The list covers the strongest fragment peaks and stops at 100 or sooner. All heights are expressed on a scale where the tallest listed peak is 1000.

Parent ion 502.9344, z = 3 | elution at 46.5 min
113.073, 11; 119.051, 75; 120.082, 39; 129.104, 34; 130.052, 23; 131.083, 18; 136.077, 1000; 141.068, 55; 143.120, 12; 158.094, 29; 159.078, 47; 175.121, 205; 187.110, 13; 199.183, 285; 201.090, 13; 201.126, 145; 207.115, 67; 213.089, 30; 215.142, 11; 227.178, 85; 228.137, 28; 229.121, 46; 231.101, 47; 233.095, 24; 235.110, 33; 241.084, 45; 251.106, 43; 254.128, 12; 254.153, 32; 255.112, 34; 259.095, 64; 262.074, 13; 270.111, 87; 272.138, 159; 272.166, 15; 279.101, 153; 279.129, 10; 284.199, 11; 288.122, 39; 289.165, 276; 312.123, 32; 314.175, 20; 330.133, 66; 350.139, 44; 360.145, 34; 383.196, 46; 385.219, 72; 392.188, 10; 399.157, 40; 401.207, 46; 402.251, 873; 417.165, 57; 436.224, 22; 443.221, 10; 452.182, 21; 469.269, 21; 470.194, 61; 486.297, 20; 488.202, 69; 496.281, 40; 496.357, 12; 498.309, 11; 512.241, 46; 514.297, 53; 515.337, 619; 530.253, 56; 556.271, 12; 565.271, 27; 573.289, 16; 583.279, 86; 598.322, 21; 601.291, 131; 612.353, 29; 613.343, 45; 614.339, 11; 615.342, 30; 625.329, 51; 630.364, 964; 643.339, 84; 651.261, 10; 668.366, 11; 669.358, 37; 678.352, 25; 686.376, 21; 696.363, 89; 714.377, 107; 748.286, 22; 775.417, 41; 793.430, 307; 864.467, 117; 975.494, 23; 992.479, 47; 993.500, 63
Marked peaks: 175.121 is y_1 | 289.165 is y_2 | 402.251 is y_3 | 515.337 is y_4 | 630.364 is y_5 | 793.430 is y_6 | 864.467 is y_7 | 227.178 is b_2 | 284.199 is b_3 | 514.297 is b_5 | 643.339 is b_6 | 714.377 is b_7 | 158.094 is y_1-NH3 | 272.138 is y_2-NH3 | 498.309 is y_4-NH3 | 612.353 is y_5-H2O | 613.343 is y_5-NH3 | 775.417 is y_6-H2O | 975.494 is y_8-H2O | 496.281 is b_5-H2O | 625.329 is b_6-H2O | 696.363 is b_7-H2O | 199.183 is a_2 | 486.297 is a_5 | 615.342 is a_6 | 686.376 is a_7 | 131.083 is int. GT-CO | 141.068 is int. GT-H2O | 159.078 is int. GT | 201.090 is int. EA | 201.126 is int. DI-CO | 207.115 is int. AY-CO | 213.089 is int. TE-H2O | 228.137 is int. IN | 229.121 is int. DI | 231.101 is int. TE | 235.110 is int. AY | 241.084 is int. EE-H2O | 251.106 is int. YD-CO | 254.153 is int. IGT-H2O | 259.095 is int. EE | 270.111 is int. GTE-H2O | 272.166 is int. IGT | 279.101 is int. YD | 288.122 is int. GTE | 312.123 is int. EEA-H2O | 330.133 is int. EEA | 350.139 is int. AYD | 360.145 is int. TEE | 392.188 is int. YDI | 401.207 is int. IGTE | 417.165 is int. GTEE | 136.077 is imm Y
Suggested sequence: IIGTEEAYDIINR
Conf.: 99%
Next best: -
Modified residues: none
Chemical formula: C66H107N17O23
Mass error: +5.8 ppm
Matched intensity: 84%
Bond coverage: 10 of 12
From protein: Protein farnesyltransferase subunit beta (FNTB, P49356)
Protein positions: 162-174
Species: Homo sapiens
Neutral mass: 1505.781 Da
Order not fixed by the main ion series: T4-E5

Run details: Sample source (organism): Homo sapiens. The method of fragmentation was HCD.